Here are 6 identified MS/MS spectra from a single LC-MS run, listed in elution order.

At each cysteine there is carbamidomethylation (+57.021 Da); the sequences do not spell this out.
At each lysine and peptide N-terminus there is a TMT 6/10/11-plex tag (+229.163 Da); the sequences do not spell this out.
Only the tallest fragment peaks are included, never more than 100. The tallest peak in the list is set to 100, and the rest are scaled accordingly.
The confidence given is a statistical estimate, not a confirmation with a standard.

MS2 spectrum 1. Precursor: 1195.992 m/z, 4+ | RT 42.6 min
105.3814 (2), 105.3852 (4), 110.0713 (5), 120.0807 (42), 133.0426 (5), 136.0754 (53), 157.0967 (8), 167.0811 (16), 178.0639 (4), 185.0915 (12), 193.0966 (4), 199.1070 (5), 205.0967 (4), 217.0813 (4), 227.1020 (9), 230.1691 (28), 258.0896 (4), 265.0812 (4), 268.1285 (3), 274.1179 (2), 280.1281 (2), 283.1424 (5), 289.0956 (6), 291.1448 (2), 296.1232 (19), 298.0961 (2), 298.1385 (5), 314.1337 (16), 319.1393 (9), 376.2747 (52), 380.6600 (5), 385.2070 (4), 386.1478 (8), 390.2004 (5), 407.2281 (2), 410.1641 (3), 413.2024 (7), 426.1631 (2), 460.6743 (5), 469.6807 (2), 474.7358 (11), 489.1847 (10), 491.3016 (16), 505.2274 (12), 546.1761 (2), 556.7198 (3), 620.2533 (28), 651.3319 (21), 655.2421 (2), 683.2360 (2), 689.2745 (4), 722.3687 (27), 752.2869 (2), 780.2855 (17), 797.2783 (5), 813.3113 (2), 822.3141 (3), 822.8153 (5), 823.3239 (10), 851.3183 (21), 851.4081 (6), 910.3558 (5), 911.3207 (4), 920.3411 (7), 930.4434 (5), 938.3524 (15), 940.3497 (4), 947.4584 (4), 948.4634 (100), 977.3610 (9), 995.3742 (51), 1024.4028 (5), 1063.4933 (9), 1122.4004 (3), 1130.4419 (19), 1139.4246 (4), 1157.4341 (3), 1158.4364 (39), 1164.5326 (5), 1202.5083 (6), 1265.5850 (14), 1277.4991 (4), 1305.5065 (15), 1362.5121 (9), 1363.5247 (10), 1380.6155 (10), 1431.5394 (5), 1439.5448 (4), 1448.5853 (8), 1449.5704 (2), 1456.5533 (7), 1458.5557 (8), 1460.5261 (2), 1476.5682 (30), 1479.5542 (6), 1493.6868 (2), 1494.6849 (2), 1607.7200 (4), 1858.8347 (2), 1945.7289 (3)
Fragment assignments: y1 at 376.2747, y2 at 491.3016, y3 at 651.3319, y4 at 722.3687, y5 at 851.4081, y6 at 948.4634, y6 2+ at 474.7358, y7 at 1063.4933, y8 at 1164.5326, y9 at 1265.5850, y10 at 1380.6155, y11 at 1493.6868, y14 at 1858.8347, y18 2+ at 1202.5083, b1 at 390.2004, b2 at 505.2274, b3 at 620.2533, b4 at 780.2855, b5 at 851.3183, b6 at 938.3524, b7 at 995.3742, b8 at 1158.4364, b9 at 1305.5065, b11 at 1476.5682, b6-H2O at 920.3411, b7-H2O at 977.3610, b11-H2O at 1458.5557, a4 at 752.2869, a5 at 823.3239, a6 at 910.3558, a8 at 1130.4419, int VG at 157.0967, int PS-H2O at 167.0811, int PS at 185.0915, int PE-CO at 199.1070, int FG at 205.0967, int SE at 217.0813, int PE at 227.1020, int PC at 258.0896, int PEA-H2O at 280.1281, int CQ at 289.0956, int PSE-H2O at 296.1232, int CH at 298.0961, int PEA at 298.1385, int PSE at 314.1337, int FGN at 319.1393, int CQP at 386.1478, int PSEV at 413.2024, int CQPC at 546.1761, int PCQCH at 683.2360, int PCQCHN at 797.2783, immonium H at 110.0713, immonium F at 120.0807, immonium C(cam) at 133.0426, immonium Y at 136.0754, cleaved tag at 230.1691, y11 M+1 at 1494.6849
Suggested sequence: CDDCASGYFGNPSEVGGSCQPCQCHNNIDTTDPEACDK
Match confidence: almost certain, 99%
Modifications: only the fixed ones; Source protein: Laminin subunit beta-1 (LAMB1, P07942); Position in protein: 955-992

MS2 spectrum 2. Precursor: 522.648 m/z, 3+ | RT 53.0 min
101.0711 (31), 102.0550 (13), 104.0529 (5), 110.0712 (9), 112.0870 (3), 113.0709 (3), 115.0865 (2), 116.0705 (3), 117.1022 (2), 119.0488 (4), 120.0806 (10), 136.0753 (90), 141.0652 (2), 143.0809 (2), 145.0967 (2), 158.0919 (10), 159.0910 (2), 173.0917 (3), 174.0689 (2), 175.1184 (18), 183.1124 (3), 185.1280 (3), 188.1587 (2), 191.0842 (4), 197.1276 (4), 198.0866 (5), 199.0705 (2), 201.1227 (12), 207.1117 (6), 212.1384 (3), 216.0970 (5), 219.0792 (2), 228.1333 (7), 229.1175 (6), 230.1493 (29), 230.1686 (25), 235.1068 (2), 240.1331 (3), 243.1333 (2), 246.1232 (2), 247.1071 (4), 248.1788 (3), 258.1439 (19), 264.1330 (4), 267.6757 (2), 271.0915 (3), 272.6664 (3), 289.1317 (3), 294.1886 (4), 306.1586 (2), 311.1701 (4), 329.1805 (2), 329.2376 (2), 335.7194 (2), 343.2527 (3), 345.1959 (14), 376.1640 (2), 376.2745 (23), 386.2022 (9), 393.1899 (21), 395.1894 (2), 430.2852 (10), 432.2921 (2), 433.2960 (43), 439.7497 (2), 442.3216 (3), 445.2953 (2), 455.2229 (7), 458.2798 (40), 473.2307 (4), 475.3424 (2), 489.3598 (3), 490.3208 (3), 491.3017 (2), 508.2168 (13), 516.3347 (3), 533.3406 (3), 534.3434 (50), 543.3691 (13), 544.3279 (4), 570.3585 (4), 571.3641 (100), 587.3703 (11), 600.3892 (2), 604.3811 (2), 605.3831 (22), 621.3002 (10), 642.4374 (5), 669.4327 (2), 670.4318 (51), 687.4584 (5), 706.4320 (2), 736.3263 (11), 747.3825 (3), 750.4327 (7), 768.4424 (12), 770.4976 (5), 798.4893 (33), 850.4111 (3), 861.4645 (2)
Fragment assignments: y1 at 376.2745, y2 at 433.2960, y3 at 534.3434, y3 2+ at 267.6757, y4 at 605.3831, y5 at 768.4424, b1 at 345.1959, b2 at 458.2798, b3 at 571.3641, b4 at 670.4318, b5 at 798.4893, y3-H2O at 516.3347, y4-H2O at 587.3703, y4-H2O 2+ at 294.1886, y5-H2O at 750.4327, y6-H2O 2+ at 439.7497, a2 at 430.2852, a3 at 543.3691, a4 at 642.4374, a5 at 770.4976, int AT-CO at 145.0967, int AT at 173.0917, int YA-CO at 207.1117, int VQ at 228.1333, int YA at 235.1068, immonium Q at 101.0711, immonium Y at 136.0753, cleaved tag at 230.1686
Suggested sequence: DLLVQYATGK
Match confidence: almost certain, 99%
Modifications: only the fixed ones; Source protein: Protein SDA1 homolog (SDAD1, Q9NVU7); Position in protein: 245-254

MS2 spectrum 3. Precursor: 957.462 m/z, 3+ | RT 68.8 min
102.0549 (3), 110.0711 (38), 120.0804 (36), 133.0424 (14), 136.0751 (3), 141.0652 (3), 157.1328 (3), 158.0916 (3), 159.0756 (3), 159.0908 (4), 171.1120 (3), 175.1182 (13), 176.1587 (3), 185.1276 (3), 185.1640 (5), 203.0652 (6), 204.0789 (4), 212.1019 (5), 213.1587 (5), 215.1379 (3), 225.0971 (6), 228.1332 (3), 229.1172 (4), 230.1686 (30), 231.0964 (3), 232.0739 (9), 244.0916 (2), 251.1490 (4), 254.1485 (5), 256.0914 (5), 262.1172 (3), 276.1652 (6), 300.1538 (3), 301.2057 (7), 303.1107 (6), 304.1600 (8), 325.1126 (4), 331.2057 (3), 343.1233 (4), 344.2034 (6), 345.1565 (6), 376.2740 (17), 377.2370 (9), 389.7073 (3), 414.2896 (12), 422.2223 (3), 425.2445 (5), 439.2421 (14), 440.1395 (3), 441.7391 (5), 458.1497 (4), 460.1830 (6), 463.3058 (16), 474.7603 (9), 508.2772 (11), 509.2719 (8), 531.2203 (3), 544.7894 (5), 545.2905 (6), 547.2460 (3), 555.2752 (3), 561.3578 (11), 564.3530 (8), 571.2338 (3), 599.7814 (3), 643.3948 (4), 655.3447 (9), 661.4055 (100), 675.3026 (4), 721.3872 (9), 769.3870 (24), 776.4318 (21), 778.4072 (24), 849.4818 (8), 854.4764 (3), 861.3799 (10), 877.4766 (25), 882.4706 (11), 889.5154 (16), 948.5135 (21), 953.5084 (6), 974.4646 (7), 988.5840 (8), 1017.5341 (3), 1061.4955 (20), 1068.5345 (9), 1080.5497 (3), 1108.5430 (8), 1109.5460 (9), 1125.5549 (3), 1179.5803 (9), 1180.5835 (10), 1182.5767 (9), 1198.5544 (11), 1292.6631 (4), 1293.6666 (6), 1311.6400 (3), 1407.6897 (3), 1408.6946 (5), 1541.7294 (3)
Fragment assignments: y1 at 175.1182, y2 at 304.1600, y4 at 547.2460, y5 at 675.3026, y6 at 861.3799, y7 at 974.4646, y8 at 1061.4955, y9 at 1198.5544, y9 2+ at 599.7814, y10 at 1311.6400, y12 at 1541.7294, b1 at 377.2370, b2 at 508.2772, b3 at 655.3447, b4 at 769.3870, b5 at 882.4706, b6 at 953.5084, b7 at 1068.5345, b8 at 1125.5549, b9 at 1182.5767, y1-NH3 at 158.0916, a5 at 854.4764, int ADG at 244.0916, int GGF at 262.1172, int IAD at 300.1538, immonium E at 102.0549, immonium H at 110.0711, immonium F at 120.0804, immonium W at 159.0908, cleaved tag at 230.1686
Suggested sequence: FMFNIADGGFTELHSLWQNEER
Match confidence: almost certain, 99%
Modifications: only the fixed ones; Source protein: Chromodomain-helicase-DNA-binding protein 4 (CHD4, Q14839); Position in protein: 1696-1717
Likely interfering peptide: ALFCGVACALDSDGTLVLDPTSK/3 at m/z 956.83, with y1 at 376.2740, b2 at 414.2896, y2 at 463.3058, b3 at 561.3578, y3 at 564.3530, y4 at 661.4055, b4 at 721.3872, y5 at 776.4318, b5 at 778.4072, b6 at 877.4766, y6 at 889.5154, b7 at 948.5135, y7 at 988.5840, b8 at 1108.5430, b9 at 1179.5803, b10 at 1292.6631, b11 at 1407.6897

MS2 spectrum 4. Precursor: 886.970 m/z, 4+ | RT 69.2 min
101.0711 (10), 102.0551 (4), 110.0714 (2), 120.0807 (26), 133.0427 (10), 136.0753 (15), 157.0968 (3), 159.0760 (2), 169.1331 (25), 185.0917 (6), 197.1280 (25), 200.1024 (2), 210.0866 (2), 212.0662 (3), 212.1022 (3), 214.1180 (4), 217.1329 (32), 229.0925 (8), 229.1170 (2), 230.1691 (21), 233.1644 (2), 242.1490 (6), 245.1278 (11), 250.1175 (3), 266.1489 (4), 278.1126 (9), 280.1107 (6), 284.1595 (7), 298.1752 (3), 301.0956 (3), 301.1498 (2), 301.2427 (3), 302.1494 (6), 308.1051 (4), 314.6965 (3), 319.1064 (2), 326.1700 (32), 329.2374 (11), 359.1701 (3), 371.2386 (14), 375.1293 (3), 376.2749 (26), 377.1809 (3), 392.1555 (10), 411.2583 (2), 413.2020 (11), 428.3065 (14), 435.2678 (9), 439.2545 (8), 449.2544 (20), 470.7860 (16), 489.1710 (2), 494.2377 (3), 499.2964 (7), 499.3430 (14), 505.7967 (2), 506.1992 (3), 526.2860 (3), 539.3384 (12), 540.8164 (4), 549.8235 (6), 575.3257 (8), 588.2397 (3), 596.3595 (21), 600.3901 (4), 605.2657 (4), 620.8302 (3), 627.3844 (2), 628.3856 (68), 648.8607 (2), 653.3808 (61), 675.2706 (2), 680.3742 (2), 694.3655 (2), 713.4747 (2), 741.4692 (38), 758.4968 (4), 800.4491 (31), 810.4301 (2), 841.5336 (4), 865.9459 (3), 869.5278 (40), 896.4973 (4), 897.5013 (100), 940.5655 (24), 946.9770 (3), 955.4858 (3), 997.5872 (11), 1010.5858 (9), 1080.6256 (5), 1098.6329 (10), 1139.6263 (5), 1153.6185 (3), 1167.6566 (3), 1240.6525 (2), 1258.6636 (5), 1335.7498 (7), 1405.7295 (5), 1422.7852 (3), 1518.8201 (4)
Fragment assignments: y1 at 376.2749, y2 at 539.3384, y3 at 596.3595, y4 at 653.3808, y5 at 800.4491, y6 at 897.5013, y6 2+ at 449.2544, y7 at 1010.5858, y7 2+ at 505.7967, y8 at 1139.6263, y10 at 1335.7498, y11 at 1422.7852, b1 at 329.2374, b2 at 428.3065, b3 at 499.3430, b4 at 628.3856, b5 at 741.4692, b6 at 869.5278, b7 at 940.5655, b8 at 997.5872, b9 at 1098.6329, b10 at 1258.6636, b11 at 1405.7295, b12 at 1518.8201, b9-H2O at 1080.6256, b10-H2O at 1240.6525, a1 at 301.2427, a4 at 600.3901, a5 at 713.4747, a6 at 841.5336, int SP-CO at 157.0968, int GT at 159.0760, int PV-CO at 169.1331, int SP at 185.0917, int PV at 197.1280, int QA at 200.1024, int NV at 214.1180, int PF-CO at 217.1329, int NN at 229.0925, int VE at 229.1170, int LQ at 242.1490, int PF at 245.1278, int NY-CO at 250.1175, int VSP-H2O at 266.1489, int NY at 278.1126, int CF-CO at 280.1107, int VSP at 284.1595, int GTC-H2O at 301.0956, int NVS at 301.1498, int PFG at 302.1494, int CF at 308.1051, int GTC at 319.1064, int PVE at 326.1700, int PFGG at 359.1701, int YNV at 377.1809, int NNY at 392.1555, int SPVE at 413.2020, int PVEL at 439.2545, int NNYN at 506.1992, immonium Q at 101.0711, immonium E at 102.0551, immonium F at 120.0807, immonium C(cam) at 133.0427, immonium Y at 136.0753, cleaved tag at 230.1691
Suggested sequence: VVAELQAGTCFINNYNVSPVELPFGGYK
Match confidence: almost certain, 99%
Modifications: only the fixed ones; Source protein: 4-trimethylaminobutyraldehyde dehydrogenase (ALDH9A1, P49189); Position in protein: 434-461

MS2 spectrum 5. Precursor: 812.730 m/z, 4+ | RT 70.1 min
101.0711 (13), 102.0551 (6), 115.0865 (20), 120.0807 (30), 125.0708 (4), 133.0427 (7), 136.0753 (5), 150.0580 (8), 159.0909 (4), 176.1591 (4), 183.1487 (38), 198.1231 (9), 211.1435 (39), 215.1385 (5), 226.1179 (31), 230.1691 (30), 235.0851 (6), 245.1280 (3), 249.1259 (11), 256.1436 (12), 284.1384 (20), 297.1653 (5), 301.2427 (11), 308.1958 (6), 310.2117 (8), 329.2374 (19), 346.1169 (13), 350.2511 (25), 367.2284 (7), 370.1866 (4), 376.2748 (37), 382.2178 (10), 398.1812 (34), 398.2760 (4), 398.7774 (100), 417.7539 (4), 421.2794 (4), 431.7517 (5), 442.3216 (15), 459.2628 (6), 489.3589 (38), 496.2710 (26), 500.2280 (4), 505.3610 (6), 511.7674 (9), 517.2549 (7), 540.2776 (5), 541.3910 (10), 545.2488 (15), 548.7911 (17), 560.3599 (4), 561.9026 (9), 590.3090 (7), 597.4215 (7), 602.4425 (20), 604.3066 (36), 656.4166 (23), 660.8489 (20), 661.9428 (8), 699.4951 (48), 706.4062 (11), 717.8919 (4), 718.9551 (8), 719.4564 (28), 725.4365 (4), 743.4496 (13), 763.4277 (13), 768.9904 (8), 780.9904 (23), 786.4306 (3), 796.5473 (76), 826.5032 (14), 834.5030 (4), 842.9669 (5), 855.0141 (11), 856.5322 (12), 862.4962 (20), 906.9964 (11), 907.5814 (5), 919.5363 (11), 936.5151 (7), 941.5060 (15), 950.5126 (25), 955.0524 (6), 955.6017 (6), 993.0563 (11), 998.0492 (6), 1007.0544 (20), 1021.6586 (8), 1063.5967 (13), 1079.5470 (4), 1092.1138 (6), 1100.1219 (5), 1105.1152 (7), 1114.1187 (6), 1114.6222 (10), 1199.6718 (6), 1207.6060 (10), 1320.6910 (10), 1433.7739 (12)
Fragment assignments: y1 at 376.2748, y2 at 489.3589, y3 at 602.4425, y4 at 699.4951, y4 2+ at 350.2511, y5 at 796.5473, y5 2+ at 398.7774, y7 at 1021.6586, b1 at 329.2374, b2 at 442.3216, b3 at 541.3910, b4 at 656.4166, b5 at 743.4496, b6 at 856.5322, b7 at 955.6017, b9 at 1199.6718, b12 2+ at 786.4306, b13 2+ at 842.9669, b14 2+ at 906.9964, b15 2+ at 950.5126, b16 2+ at 1007.0544, b17 2+ at 1063.5967, b18 2+ at 1114.1187, y6-NH3 at 907.5814, b5-H2O at 725.4365, b15-H2O 2+ at 941.5060, b16-H2O 2+ at 998.0492, b18-H2O 2+ at 1105.1152, a1 at 301.2427, int PL-CO at 183.1487, int PQ-CO at 198.1231, int PL at 211.1435, int TL at 215.1385, int PQ at 226.1179, int PPL at 308.1958, int PPLL at 421.2794, immonium Q at 101.0711, immonium E at 102.0551, cleaved tag at 230.1691, b18 2+ M+1 at 1114.6222
Suggested sequence: VLVDSLVEDDRTLQSLLTPQPPLLK
Match confidence: almost certain, 99%
Modifications: only the fixed ones; Source protein: Nuclear pore complex protein Nup205 (NUP205, Q92621); Position in protein: 1524-1548

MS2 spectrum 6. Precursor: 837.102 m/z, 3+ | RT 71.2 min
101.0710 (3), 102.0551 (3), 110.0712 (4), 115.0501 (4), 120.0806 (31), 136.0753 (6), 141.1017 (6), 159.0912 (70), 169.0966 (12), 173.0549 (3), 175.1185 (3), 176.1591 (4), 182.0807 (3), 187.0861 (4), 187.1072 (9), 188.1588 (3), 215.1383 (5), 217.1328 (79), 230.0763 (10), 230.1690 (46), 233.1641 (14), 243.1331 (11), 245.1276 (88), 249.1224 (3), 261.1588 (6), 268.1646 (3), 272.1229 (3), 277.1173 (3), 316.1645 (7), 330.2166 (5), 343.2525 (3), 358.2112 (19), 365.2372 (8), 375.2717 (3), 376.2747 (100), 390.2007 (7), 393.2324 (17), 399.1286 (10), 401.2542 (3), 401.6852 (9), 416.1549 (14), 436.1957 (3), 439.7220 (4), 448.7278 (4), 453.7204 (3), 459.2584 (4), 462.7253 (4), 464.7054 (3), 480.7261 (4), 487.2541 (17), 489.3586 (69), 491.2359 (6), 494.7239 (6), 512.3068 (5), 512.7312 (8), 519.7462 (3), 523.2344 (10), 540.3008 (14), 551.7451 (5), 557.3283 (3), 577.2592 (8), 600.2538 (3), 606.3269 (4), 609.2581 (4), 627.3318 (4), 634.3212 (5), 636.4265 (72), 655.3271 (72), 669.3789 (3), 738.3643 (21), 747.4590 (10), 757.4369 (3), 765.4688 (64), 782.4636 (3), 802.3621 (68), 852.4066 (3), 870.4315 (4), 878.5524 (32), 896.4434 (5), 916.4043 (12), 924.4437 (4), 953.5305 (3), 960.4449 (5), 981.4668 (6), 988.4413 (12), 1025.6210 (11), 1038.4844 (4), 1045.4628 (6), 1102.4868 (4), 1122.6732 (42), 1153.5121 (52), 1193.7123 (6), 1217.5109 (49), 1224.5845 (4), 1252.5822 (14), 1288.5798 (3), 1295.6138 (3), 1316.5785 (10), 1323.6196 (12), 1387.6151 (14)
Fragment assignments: y1 at 376.2747, y2 at 489.3586, y3 at 636.4265, y4 at 765.4688, y5 at 878.5524, y6 at 1025.6210, y7 at 1122.6732, y8 at 1193.7123, b1 at 393.2324, b2 at 540.3008, b3 at 655.3271, b4 at 802.3621, b5 at 988.4413, b6 at 1045.4628, b7 at 1102.4868, b8 at 1217.5109, b9 at 1316.5785, b10 at 1387.6151, y4-H2O at 747.4590, b4-CH4SO at 738.3643, b5-CH4SO at 924.4437, b6-CH4SO at 981.4668, b7-CH4SO at 1038.4844, b8-CH4SO at 1153.5121, b9-CH4SO at 1252.5822, b10-CH4SO at 1323.6196, a1 at 365.2372, a2 at 512.3068, a3 at 627.3318, a5 at 960.4449, a9 at 1288.5798, int GG at 115.0501, int AP-CO at 141.1017, int AP at 169.0966, int GD at 173.0549, int IE-CO at 215.1383, int PF-CO at 217.1328, int GGD at 230.0763, int FI-CO at 233.1641, int IE at 243.1331, int PF at 245.1276, int EF-CO at 249.1224, int FI at 261.1588, int VAP at 268.1646, int GDV at 272.1229, int EF at 277.1173, int APF at 316.1645, int PFI at 358.2112, int FIE at 390.2007, int WGGD at 416.1549, int PFIE at 487.2541, int PFIEF at 634.3212, immonium E at 102.0551, immonium F at 120.0806, immonium Y at 136.0753, immonium W at 159.0912, cleaved tag at 230.1690
Suggested sequence: YFDM[Oxidation]WGGDVAPFIEFLK
Match confidence: almost certain, 99%
Modifications: oxidation on M4; Source protein: Protein FAM3C (FAM3C, Q92520); Position in protein: 121-137

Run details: The sample is from Homo sapiens. Recorded for this sample: strain: A549; material: cells; time: 3 days after transfection; medium: DMEM with 10% fetal calf serum; mixed conditions: siControl and siKMT9alpha knock-down, 4 replicates each. enzyme=trypsin. For these measurements the instrument was Q Exactive and fragmentation was done by HCD.